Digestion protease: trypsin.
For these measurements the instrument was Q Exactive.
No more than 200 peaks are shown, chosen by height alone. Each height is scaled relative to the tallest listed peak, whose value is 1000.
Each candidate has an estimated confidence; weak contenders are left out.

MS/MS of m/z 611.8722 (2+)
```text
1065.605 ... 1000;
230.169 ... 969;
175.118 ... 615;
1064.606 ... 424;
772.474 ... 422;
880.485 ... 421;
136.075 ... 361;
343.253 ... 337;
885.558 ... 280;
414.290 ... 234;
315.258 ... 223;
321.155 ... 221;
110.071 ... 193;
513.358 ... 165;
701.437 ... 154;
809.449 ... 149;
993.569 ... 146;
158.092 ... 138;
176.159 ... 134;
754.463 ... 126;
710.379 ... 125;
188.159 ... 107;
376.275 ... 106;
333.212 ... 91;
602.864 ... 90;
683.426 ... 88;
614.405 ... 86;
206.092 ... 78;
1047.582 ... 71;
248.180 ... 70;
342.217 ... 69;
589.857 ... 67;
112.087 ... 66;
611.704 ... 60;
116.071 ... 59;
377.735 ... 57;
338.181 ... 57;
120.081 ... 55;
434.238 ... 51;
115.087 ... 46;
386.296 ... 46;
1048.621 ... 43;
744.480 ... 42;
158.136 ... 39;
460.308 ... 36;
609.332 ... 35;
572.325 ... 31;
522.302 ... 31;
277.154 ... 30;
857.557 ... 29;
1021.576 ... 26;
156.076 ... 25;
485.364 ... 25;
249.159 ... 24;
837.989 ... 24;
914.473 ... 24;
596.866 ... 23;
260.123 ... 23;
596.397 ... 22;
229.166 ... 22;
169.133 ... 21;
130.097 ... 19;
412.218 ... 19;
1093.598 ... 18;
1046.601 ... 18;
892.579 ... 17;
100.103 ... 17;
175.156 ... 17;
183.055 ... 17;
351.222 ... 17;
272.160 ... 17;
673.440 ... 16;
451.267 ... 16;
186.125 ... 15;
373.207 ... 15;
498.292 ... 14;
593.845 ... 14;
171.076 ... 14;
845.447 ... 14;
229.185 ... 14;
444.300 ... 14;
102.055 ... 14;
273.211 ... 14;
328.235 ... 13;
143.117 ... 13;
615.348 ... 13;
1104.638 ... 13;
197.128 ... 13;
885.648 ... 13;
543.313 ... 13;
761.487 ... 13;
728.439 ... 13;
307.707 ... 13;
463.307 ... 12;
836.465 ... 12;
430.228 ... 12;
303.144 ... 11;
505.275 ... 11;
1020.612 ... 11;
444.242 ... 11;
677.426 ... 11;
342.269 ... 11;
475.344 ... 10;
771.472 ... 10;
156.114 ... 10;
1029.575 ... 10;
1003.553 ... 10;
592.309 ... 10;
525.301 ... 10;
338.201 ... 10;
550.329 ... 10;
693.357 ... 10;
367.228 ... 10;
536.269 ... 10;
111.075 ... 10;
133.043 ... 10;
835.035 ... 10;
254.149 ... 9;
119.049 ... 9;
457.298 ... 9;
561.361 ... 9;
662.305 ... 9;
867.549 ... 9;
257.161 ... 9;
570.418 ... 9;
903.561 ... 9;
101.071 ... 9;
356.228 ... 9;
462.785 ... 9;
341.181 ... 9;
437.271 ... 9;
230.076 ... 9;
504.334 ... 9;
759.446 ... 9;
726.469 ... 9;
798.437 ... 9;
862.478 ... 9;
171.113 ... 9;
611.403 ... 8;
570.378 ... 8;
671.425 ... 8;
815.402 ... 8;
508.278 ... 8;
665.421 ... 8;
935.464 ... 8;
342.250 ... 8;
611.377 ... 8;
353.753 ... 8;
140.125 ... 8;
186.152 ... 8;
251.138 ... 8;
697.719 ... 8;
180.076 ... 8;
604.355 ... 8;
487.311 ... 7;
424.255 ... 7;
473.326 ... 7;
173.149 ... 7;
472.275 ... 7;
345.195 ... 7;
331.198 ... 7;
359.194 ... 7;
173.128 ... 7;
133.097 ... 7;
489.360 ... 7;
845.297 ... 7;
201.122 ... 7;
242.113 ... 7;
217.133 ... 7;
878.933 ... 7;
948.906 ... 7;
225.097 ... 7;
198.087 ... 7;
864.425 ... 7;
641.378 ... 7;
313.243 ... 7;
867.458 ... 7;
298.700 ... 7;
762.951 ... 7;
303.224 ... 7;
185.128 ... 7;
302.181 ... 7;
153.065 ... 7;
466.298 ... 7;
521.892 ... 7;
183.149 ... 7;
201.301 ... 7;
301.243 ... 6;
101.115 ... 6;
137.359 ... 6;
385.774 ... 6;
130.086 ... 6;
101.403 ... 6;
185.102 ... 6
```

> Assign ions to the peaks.
175.118 [y1], 338.181 [y2], 451.267 [y3], 522.302 [y4], 609.332 [y5], 710.379 [y6], 809.449 [y7], 880.485 [y8], 343.253 [b1], 414.290 [b2], 513.358 [b3], 614.405 [b4], 701.437 [b5], 772.474 [b6], 885.558 [b7], 1048.621 [b8], 158.092 [y1-NH3], 321.155 [y2-NH3], 434.238 [y3-NH3], 505.275 [y4-NH3], 592.309 [y5-NH3], 693.357 [y6-NH3], 862.478 [y8-H2O], 596.397 [b4-H2O], 683.426 [b5-H2O], 754.463 [b6-H2O], 867.549 [b7-H2O], 315.258 [a1], 386.296 [a2], 485.364 [a3], 673.440 [a5], 744.480 [a6], 857.557 [a7], 602.864 [prec-H2O^2+], 143.117 [AV-CO internal], 171.113 [AV internal], 173.128 [VT-CO internal], 185.128 [AL internal], 201.122 [VT internal], 242.113 [TSA-H2O internal], 249.159 [LY-CO internal], 254.149 [AVT-H2O internal], 260.123 [TSA internal], 272.160 [AVT internal], 277.154 [LY internal], 359.194 [AVTS internal], 373.207 [TSAL internal], 112.087 [R-NH3 immonium], 136.075 [Y immonium], 230.169 [intact tag]

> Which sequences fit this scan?
[TMT6plex]-LAVTSALYR
Confidence in the match: almost certain, 99%
Lower-ranked matches: none close

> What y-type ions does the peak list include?
y1, y2, y3, y4, y5, y6, y7 and y8.

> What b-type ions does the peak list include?
b1, b2, b3, b4, b5, b6, b7 and b8.

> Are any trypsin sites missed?
Zero missed sites.

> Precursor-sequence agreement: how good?
The error is +1.2 ppm relative to the theoretical m/z of 611.8715.